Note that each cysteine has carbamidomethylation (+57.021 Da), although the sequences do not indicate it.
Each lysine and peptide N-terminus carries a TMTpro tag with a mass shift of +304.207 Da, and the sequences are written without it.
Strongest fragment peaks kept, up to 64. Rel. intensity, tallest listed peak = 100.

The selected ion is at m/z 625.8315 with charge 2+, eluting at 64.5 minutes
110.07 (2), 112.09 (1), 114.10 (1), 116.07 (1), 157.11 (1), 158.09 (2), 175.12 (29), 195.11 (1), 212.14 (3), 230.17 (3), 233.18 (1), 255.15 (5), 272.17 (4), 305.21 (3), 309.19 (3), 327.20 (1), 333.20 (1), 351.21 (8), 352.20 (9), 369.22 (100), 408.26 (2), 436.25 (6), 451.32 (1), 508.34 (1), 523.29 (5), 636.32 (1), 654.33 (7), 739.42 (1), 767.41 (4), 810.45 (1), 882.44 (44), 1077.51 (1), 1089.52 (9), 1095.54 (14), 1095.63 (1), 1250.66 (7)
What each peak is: 369.22 = y3, 882.44 = b5, 175.12 = y1, 352.20 = y3-NH3, 351.21 = y3-H2O, 1250.66 = p, 654.33 = b3, 436.25 = b1, 523.29 = b2, 255.15 = y2-NH3, 767.41 = b4, 272.17 = y2, 305.21 = intact tag, 408.26 = a1, 158.09 = y1-NH3, 112.09 = immonium R-NH3, 636.32 = b3-H2O, 739.42 = a4, 195.11 = internal PP, 157.11 = y1-H2O
Sequence: MSMIDPPR
Reliability: 99%
Other candidates: none found
Modified residues: only the fixed ones
Formula: C47[13C]7H92N12[15N]2O15S2
Monoisotopic mass: 1249.6484 Da
Intensity explained: 84%
Bond coverage: 7 of 7
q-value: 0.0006
Observed mass: 1249.648 Da
Cleavage: one end was not made by the enzyme
Order taken from the database: none

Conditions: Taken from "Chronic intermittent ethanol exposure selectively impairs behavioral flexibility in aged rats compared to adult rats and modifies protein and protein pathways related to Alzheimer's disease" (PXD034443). Organism(s): Rattus norvegicus. For digestion, trypsin was used. Data were collected on Q Exactive HF.